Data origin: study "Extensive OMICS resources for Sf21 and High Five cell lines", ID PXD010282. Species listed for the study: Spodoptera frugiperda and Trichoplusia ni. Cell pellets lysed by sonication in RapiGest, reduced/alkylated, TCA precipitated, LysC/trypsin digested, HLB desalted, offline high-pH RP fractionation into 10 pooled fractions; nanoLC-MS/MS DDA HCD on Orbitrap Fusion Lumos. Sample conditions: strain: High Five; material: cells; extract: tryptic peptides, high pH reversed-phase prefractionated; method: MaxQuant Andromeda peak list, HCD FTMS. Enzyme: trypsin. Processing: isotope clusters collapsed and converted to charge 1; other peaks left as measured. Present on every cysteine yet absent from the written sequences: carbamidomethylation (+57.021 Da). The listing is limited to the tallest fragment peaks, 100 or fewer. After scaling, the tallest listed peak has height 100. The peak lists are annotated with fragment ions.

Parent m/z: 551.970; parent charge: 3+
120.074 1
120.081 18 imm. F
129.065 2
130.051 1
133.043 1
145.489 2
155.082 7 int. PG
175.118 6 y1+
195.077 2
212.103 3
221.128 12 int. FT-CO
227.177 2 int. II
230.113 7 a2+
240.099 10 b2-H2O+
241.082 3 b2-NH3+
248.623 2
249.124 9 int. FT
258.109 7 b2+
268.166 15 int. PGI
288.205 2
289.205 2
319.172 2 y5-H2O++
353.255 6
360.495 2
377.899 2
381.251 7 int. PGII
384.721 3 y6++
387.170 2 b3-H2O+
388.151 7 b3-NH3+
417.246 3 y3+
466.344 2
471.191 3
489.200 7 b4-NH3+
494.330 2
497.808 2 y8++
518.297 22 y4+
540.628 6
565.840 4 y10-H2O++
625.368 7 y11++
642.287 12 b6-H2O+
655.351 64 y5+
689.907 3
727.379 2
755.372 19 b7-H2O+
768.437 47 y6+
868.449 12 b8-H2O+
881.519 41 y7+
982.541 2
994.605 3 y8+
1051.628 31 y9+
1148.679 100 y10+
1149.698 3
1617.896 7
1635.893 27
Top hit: QEFTPGIILHTLER
ID confidence: 0.99
Close rivals: none found
Calculated monoisotopic mass: 1652.8886 Da; Bonds covered: 11 of 13; Source protein: WD repeat-containing protein 18 (LOC113499888, A0A7E5W6N1); Position in protein: 336-349; Protein's organism: Trichoplusia ni; Precursor neutral mass: 1652.888 Da